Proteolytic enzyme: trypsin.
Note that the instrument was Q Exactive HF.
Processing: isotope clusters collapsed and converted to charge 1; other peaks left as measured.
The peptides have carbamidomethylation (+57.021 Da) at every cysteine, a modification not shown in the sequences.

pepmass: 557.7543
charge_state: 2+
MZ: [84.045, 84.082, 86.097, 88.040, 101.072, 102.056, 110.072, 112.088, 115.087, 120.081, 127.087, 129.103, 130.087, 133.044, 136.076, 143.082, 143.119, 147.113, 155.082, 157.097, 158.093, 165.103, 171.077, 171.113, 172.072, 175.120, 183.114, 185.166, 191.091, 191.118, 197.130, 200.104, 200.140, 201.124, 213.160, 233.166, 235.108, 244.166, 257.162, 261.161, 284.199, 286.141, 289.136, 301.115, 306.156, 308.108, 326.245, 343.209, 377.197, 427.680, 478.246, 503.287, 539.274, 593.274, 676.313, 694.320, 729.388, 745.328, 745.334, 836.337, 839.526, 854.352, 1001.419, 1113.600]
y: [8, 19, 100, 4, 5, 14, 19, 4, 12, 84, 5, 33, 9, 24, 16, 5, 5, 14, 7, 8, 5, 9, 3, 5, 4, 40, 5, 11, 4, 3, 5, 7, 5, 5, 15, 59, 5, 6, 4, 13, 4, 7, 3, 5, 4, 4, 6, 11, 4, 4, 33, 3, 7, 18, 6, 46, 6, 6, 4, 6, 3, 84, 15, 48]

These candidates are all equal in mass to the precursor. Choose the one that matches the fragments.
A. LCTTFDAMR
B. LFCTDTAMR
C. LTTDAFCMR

B (LFCTDTAMR). Matched ions (b and y): 4 for A, 9 for B and 3 for C.

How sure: confident
Fragment matches: 86.097 [L/I immonium]; 120.081 [F immonium]; 854.352 [y7]; 233.166 [a2]; 694.320 [y6]; 175.120 [y1]; 478.246 [y4]; 133.044 [C(cam) immonium]; 593.274 [y5]; 1001.419 [y8]; 261.161 [b2]; 676.313 [y6-H2O]; 836.337 [y7-H2O]; 158.093 [y1-NH3]; 308.108 [FC internal]; 112.088 [R-NH3 immonium]; 377.197 [y3]; 427.680 [y7++]; 88.040 [D immonium]; 289.136 [y2-NH3]